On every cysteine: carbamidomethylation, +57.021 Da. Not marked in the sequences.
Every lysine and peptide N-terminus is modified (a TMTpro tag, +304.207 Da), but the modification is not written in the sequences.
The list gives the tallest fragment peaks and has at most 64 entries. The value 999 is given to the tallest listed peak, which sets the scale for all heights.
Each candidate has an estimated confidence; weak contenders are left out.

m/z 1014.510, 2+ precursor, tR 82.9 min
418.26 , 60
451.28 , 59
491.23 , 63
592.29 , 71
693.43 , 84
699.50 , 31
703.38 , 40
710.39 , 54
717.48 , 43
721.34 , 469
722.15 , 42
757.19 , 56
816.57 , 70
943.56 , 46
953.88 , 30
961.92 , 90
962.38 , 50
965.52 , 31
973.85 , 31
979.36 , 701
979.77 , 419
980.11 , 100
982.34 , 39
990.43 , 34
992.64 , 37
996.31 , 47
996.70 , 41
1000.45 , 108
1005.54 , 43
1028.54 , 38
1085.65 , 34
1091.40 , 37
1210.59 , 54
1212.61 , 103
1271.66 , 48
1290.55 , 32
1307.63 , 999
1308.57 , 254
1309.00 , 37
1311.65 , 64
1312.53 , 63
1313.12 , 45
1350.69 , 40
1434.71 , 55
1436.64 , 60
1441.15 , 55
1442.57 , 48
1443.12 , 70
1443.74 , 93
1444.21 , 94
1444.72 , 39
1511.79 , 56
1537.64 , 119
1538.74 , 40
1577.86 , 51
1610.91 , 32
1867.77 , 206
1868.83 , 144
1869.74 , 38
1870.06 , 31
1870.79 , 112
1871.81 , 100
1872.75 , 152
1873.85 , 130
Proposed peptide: GETEPPLGWYSAGFGR (confidence 99%)
Mods: only the fixed ones; Formula: C87[13C]7H135N21[15N]2O27; Intensity explained: 44%; Bonds covered: 8 of 15; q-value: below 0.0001; Protein match: Uncharacterized protein (KY5_0160c, A0A291Q100); Measured neutral mass: 2027.005 Da
Annotation: y7 757.19, y8 943.56, y9 1000.45, y11 1210.59, y12 1307.63, y13 1436.64, y14 1537.64, b2 491.23, b3 592.29, b4 721.34, b7 1028.54, b8 1085.65, b9 1271.66, b10 1434.71, y4-H2O 418.26, y9-H2O 982.34, y12-NH3 1290.55, b4-H2O 703.38, a4 693.43, p-H2O^2 1005.54, b4 13C 722.15, y12 13C 1308.57, y14 13C 1538.74

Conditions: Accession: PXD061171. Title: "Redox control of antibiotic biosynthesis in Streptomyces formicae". The sample was obtained from Streptomyces formicae. Conditions of this sample: material: whole-cell biomass; medium: SFM agar; time: 5 days growth. The peptides come from proteins digested with trypsin. The mass spectrometer used was Orbitrap Eclipse, with CID as the fragmentation method. MS2 resolution: low (0.5 m/z tolerance).